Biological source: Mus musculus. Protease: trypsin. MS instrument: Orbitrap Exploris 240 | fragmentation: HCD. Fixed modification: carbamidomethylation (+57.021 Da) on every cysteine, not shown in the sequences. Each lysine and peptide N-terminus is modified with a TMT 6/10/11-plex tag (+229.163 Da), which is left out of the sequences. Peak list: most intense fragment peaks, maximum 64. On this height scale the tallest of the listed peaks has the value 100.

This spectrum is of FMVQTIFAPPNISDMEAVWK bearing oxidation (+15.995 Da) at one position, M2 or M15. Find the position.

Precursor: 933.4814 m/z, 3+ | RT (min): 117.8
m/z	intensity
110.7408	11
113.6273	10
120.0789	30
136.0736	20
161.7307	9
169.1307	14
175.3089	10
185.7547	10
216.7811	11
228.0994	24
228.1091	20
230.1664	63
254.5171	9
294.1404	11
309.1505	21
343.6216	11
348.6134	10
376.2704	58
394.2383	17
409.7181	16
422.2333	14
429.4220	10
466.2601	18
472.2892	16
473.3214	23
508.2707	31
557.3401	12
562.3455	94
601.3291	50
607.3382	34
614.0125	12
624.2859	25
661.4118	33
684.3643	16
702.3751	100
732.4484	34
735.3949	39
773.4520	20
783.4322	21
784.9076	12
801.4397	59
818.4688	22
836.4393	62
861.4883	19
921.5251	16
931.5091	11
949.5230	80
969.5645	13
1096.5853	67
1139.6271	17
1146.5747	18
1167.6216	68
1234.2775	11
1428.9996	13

It is M15, and not M2, that fits b6 at 949.5230, b7 at 1096.5853 and b8 at 1167.6216. M15 carries the modification: FMVQTIFAPPNISDM[+15.9949]EAVWK.

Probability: 0.99
Assigned peaks:
- 376.2704: y1
- 562.3455: y2
- 661.4118: y3
- 732.4484: y4
- 861.4883: y5
- 508.2707: b2
- 607.3382: b3
- 735.3949: b4
- 836.4393: b5
- 949.5230: b6
- 1096.5853: b7
- 1167.6216: b8
- 1146.5747: y8-CH4SO
- 931.5091: b6-H2O
- 921.5251: a6
- 1139.6271: a8
- 309.1505: internal PPN
- 422.2333: internal PPNI
- 624.2859: internal PPNISD
- 120.0789: immonium F
- 230.1664: cleaved tag